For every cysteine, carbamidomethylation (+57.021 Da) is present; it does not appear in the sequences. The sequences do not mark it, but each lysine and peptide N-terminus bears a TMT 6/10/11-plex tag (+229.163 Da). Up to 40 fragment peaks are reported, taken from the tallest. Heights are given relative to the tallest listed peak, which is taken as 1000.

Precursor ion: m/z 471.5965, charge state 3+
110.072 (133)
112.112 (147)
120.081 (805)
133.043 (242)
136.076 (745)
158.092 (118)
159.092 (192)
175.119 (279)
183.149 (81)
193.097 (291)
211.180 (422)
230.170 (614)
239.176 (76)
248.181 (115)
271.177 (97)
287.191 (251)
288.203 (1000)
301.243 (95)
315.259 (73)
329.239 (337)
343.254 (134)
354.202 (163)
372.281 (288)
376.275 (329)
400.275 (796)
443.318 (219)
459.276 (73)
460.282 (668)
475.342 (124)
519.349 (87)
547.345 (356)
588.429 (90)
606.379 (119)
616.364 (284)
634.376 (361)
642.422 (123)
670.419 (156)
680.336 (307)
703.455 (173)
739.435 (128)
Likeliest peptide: GIFSVGYGDLR 99%
Modified residues: only the fixed ones; Chemical formula: C62[13C]4H102N15[15N]O18; Error: +1.0 ppm; Observed mass: 1411.768 Da; Order taken from the database: G6-D9
Labelled peaks:
immonium F	120.08
immonium Y	136.08
y1-NH3	158.09
y1	175.12
whole tag	230.17
y2-NH3	271.18
b1	287.19
y2	288.20
a2	372.28
b2	400.28
a3	519.35
b3	547.35
a4	606.38
b4-H2O	616.36
b4	634.38
y6	680.34

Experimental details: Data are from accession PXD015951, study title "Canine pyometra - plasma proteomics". Taxon: Canis lupus familiaris. The sample: material: blood plasma. The digesting enzyme was trypsin. The mass spectrometer used for acquisition was Q Exactive Plus.